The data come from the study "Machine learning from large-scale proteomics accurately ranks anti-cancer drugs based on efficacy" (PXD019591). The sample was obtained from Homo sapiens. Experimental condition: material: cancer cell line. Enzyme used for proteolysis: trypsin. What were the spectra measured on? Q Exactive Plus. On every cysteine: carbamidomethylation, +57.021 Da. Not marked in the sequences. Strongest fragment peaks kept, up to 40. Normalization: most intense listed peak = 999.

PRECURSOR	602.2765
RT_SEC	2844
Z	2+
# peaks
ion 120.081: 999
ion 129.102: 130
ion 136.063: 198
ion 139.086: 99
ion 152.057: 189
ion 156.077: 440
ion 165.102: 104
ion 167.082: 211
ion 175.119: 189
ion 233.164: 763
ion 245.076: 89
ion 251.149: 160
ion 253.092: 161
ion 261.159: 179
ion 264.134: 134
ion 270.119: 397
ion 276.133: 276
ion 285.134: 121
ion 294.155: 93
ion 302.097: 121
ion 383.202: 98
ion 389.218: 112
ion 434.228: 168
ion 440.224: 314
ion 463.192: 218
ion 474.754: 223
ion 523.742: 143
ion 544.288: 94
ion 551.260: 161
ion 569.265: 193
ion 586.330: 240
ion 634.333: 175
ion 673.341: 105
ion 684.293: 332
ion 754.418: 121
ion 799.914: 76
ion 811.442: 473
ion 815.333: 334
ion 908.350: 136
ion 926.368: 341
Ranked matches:
  IFQMDEGLNH - very strong
Mods: none; Chemical formula: C52H78N14O17S; Theoretical neutral mass: 1202.5390 Da; Share of listed intensity explained: 62%; Bonds covered: 8 of 9; Source protein: Ubiquitin carboxyl-terminal hydrolase 4 (USP4, Q13107); Protein positions: 546-555; Cleavage: one end was not made by the enzyme
Marked peaks: 156.077 y(1); 270.119 y(2); 383.202 y(3); 440.224 y(4); 569.265 y(5); 285.134 y(5)++; 684.293 y(6); 815.333 y(7); 261.159 b(2); 389.218 b(3); 253.092 y(2)-NH3; 551.260 y(5)-H2O; 276.133 y(5)-H2O++; 926.368 y(8)-NH3; 463.192 y(8)-H2O++; 233.164 a(2); 245.076 internal DE; 302.097 internal DEG; 120.081 immonium F